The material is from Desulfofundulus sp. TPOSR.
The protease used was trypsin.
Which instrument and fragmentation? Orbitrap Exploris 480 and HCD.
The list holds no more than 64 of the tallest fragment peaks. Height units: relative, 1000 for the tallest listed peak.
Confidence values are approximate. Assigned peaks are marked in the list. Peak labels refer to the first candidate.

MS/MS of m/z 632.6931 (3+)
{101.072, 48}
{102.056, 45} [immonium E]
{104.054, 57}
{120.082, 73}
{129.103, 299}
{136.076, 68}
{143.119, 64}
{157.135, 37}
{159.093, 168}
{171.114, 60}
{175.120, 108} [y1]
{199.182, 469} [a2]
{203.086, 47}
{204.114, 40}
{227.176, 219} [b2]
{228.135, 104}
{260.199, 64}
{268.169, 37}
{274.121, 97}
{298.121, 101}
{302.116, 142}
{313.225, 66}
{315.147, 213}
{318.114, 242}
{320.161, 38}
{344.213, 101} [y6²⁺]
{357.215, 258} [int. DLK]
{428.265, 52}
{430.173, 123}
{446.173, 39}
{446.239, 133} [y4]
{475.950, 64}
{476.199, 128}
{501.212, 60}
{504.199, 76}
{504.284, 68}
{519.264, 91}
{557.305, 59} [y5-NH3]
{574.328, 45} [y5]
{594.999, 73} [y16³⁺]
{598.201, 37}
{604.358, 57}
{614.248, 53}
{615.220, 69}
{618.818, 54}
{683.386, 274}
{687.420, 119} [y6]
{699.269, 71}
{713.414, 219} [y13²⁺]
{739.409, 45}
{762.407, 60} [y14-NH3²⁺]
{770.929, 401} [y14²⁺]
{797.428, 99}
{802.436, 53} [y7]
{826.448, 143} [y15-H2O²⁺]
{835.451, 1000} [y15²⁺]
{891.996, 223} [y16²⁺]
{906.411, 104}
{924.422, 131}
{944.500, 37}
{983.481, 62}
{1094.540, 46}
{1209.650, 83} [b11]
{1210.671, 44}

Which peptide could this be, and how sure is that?
LLEN(deam)GTRVPIDLKVGDR
Probability: 0.99
Runners-up: none